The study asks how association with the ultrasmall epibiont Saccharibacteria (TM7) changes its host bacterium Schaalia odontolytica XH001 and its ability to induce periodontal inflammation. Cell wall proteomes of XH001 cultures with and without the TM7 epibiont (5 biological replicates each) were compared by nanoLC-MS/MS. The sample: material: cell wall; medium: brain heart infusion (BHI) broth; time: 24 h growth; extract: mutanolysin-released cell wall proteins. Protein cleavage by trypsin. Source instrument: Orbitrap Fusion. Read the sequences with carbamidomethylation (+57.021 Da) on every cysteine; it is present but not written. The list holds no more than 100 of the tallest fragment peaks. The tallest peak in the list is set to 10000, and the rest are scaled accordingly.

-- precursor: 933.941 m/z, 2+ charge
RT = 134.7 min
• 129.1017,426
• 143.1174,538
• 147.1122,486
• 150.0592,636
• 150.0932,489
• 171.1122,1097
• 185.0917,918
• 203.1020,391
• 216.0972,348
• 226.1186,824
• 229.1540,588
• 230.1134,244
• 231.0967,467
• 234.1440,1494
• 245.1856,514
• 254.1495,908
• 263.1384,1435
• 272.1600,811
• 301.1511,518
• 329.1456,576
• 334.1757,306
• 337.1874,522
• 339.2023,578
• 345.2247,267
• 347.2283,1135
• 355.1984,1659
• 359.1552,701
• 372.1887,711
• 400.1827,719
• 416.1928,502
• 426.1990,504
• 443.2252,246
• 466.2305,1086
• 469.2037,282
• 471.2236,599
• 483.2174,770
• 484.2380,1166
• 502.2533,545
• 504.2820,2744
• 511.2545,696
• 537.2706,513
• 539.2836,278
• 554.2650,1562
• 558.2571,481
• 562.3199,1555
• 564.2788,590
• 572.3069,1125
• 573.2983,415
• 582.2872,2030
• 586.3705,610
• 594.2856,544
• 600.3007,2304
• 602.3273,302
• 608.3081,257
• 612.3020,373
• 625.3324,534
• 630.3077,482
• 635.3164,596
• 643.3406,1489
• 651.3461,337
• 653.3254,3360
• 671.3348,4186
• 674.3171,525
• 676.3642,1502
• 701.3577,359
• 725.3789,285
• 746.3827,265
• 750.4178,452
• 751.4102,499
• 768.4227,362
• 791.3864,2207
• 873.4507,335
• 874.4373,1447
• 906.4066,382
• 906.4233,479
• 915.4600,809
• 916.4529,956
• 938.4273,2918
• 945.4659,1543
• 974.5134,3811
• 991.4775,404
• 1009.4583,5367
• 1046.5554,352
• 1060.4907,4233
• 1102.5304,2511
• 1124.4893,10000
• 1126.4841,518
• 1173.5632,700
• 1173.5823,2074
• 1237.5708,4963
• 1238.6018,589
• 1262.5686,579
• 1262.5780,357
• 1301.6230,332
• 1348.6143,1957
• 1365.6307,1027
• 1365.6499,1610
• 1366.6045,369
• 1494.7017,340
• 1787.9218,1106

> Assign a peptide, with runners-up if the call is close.
1. GLTTEQLDAM(ox)DNSQLSK (99%)

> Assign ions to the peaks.
147.1122,y(1)
234.1440,y(2)
347.2283,y(3)
562.3199,y(5)
676.3642,y(6)
791.3864,y(7)
938.4273,y(8)
1009.4583,y(9)
1124.4893,y(10)
1237.5708,y(11)
1365.6307,y(12)
171.1122,b(2)
272.1600,b(3)
502.2533,b(5)
630.3077,b(6)
129.1017,y(1)-18
945.4659,y(9)-64
1060.4907,y(10)-64
1301.6230,y(12)-64
1348.6143,y(12)-17
674.3171,y(12)-18(2+)
254.1495,b(3)-18
355.1984,b(4)-18
484.2380,b(5)-18
612.3020,b(6)-18
725.3789,b(7)-18
143.1174,a(2)
359.1552,TEQ internal
443.2252,NSQL internal